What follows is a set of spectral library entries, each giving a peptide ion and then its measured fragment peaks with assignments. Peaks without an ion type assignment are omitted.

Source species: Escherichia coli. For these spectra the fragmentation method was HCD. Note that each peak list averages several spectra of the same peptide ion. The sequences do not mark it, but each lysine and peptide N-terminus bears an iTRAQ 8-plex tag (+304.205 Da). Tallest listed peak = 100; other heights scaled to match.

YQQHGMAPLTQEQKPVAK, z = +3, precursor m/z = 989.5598
305.210 [49] [tag ion] / 451.317 [69] [y1] / 459.741 [22] [b5^2] / 468.275 [44] [b1] / 522.358 [29] [y2] / 560.780 [24] [b7^2] / 596.334 [33] [b2] / 621.424 [12] [y3] / 718.476 [100] [y4] / 724.389 [37] [b3] /
833.449 [13] [a4] / 861.450 [25] [b4] / 1049.510 [27] [b6] / 1120.548 [43] [b7] / 1125.102 [15] [b14^2] / 1816.880 [10] [b13]
Certainty: 0.99

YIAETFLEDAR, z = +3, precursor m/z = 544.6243
102.056 [25] [immonium E] / 136.076 [14] [immonium Y] / 158.093 [11] [y1-17] / 173.093 [5] [internal AE-28] / 175.120 [24] [y1] / 185.129 [3] [internal IA] / 201.087 [10] [internal AE] / 215.140 [3] [internal LE-28] / 221.129 [16] [internal TF-28] / 229.130 [8] [y2-17] /
233.165 [8] [internal FL-28] / 243.135 [3] [internal LE] / 246.157 [100] [y2] / 249.124 [5] [internal TF] / 261.160 [3] [internal FL] / 305.210 [13] [tag ion] / 344.158 [4] [y3-17] / 358.162 [4] [internal LED] / 361.185 [14] [y3] / 440.279 [17] [a1] /
468.274 [91] [b1] / 472.216 [3] [y4-18] / 490.227 [24] [y4] / 553.365 [7] [a2] / 581.359 [40] [b2] / 603.312 [34] [y5] / 652.396 [22] [b3] / 750.380 [18] [y6] / 781.439 [12] [b4] / 851.428 [14] [y7] /
864.476 [8] [b5-18] / 882.487 [5] [b5] / 962.459 [4] [y8-18] / 980.471 [6] [y8] / 1033.494 [3] [y9-18] / 1051.508 [5] [y9]
Certainty: 0.99